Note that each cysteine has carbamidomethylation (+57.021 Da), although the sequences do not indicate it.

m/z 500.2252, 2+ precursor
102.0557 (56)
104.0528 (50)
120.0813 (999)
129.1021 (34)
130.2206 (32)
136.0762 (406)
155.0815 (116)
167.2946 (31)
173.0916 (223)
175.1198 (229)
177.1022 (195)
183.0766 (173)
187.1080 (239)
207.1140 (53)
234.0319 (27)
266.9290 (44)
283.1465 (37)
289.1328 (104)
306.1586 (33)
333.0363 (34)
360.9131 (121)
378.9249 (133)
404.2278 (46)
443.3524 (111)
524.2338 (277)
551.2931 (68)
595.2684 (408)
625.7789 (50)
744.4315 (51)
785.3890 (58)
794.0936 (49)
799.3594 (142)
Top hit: EAGFASMMR - near certain, 99%
PTMs: none; Mass error: +4.5 ppm; Intensity explained: 58%; Bonds covered: 5 of 8; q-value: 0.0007; Observed mass: 998.436 Da
Peak labels: 120.08 -> Imm-F, 595.27 -> y5, 524.23 -> y4, 175.12 -> y1, 173.09 -> a2, 183.08 -> b2-H2O, 799.36 -> y7, 289.13 -> y2-NH3, 102.06 -> a1, 104.05 -> Imm-M, 306.16 -> y2

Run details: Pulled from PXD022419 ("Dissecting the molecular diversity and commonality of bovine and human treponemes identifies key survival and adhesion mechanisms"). Experimental condition: material: cell pellet. Cleavage enzyme: trypsin. Note that the instrument was Q Exactive.